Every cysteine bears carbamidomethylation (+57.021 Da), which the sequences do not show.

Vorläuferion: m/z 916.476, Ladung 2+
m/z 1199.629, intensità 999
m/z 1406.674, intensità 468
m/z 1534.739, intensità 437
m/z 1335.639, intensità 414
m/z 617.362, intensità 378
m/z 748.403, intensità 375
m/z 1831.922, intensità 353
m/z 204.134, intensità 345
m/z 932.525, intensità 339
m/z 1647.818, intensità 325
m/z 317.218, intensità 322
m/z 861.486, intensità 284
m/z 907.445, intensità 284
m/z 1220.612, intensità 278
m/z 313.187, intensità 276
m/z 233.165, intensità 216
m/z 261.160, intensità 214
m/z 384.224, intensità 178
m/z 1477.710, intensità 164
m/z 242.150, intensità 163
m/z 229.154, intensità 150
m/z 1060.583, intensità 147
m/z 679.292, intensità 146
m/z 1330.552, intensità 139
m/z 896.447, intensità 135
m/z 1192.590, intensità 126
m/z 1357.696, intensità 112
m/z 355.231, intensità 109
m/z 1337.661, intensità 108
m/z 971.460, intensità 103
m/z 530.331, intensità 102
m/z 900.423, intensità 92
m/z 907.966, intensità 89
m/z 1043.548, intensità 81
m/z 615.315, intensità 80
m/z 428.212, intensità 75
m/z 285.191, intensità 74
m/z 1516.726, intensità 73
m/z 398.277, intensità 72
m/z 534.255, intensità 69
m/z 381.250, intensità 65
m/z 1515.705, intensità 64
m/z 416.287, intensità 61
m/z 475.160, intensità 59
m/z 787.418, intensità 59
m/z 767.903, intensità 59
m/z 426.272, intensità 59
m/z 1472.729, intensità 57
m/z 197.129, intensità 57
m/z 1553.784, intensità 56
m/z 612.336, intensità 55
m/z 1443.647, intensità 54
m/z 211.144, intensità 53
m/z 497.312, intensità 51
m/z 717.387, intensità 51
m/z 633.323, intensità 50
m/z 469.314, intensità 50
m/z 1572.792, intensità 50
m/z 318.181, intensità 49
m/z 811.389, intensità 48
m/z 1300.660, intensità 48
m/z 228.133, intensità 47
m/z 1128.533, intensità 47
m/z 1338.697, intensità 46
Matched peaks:
m/z 204.134: y2 +GK
m/z 317.218: y3 +I
m/z 416.287: y4 +V
m/z 530.331: y5 +N
m/z 617.362: y6 +S
m/z 748.403: y7 +M
m/z 861.486: y8 +L
m/z 932.525: y9 +A
m/z 1060.583: y10 +Q
m/z 1220.612: y11 +C
m/z 1335.639: y12 +D
m/z 1406.674: y13 +A
m/z 1477.710: y14 +A
m/z 1534.739: y15 +G
m/z 1647.818: y16 +I
m/z 355.231: b4
m/z 426.272: b5 +A
m/z 497.312: b6 +A
m/z 612.336: b7 +D
m/z 900.423: b9 +CQ
m/z 971.460: b10 +A
m/z 398.277: y4-H2O
m/z 1043.548: y10-NH3
m/z 1516.726: y15-H2O
m/z 469.314: a6
m/z 907.966: prec-NH3++
m/z 242.150: internal AIG
m/z 313.187: internal QAL
m/z 384.224: internal NVIG
m/z 475.160: internal ADCQ
Putative peptide: LAIGAADCQALMSNVIGK [almost certain, 99%]
Chemical formula: C77H134N22O25S2
Monoisotopic mass: 1830.9332 Da
Explained intensity: 58%
Backbone bonds with an ion: 15 of 17
Species: Nematostella vectensis
Observed mass: 1830.937 Da

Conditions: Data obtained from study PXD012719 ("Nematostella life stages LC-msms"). The sample was taken from Nematostella vectensis. The enzyme used for digestion was trypsin. MS instrument: Q Exactive. Multiply charged fragments may be listed at their singly charged m/z, since the data were charge-deconvoluted.